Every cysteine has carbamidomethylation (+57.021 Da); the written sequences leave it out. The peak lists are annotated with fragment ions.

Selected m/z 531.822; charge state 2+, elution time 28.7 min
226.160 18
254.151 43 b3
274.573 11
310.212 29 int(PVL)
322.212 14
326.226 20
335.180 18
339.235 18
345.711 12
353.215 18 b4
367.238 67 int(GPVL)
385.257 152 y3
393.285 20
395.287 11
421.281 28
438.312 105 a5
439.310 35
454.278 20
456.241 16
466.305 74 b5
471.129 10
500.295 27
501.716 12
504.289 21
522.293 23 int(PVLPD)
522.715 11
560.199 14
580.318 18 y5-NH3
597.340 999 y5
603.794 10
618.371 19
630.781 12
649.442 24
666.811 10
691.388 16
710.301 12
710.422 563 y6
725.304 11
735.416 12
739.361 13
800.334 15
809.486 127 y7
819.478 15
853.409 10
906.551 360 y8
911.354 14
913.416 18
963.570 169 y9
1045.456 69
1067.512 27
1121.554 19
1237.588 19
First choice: VGPVLPDPIR [99%]
Mods: none; Theoretical neutral mass: 1061.6233 Da; Explained intensity: 80%; Bond coverage: 6 of 9; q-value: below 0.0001; Stretches of unproven order: P6-D7, P8-R10

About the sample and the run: Organism: Phytophthora nicotianae. Conditions of this sample: material: zoospore flagella membrane fraction; time: zoospore stage; medium: V8 liquid medium, then 2% water agar for 7 days, zoospores released in water; extract: membrane-enriched (Mem-PER), SDS-PAGE gel band in-gel tryptic digest. Proteins were digested with trypsin. Tandem mass spectra were obtained on timsTOF Pro.